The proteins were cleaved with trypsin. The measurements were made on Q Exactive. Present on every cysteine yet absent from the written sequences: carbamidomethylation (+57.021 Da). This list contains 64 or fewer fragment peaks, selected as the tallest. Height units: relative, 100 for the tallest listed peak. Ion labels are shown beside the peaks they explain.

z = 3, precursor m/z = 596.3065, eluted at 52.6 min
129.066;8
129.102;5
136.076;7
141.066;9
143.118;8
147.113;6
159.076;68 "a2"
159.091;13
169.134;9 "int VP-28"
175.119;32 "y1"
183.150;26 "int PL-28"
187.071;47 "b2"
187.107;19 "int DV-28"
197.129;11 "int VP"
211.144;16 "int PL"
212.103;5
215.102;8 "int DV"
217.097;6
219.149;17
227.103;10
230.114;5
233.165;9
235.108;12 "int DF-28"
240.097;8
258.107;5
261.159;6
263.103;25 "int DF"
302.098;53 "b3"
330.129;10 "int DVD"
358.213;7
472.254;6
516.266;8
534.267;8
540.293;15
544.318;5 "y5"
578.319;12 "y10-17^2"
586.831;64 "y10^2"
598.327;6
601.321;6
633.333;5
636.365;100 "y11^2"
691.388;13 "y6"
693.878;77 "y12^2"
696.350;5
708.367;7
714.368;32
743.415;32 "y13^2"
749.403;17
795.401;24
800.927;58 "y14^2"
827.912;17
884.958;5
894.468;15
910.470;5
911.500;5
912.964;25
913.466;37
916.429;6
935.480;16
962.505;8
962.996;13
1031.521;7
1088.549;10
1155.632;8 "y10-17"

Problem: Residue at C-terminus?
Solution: Arginine [R].

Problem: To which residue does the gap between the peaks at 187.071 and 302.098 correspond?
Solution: For a gap of 115.027, the match is aspartate (D), with residue mass 115.027.

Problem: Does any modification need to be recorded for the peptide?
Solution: None to report.

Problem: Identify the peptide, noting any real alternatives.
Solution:
1. DADVDVPLRDFGIAQR (99%)

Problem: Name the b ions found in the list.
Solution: b2 and b3.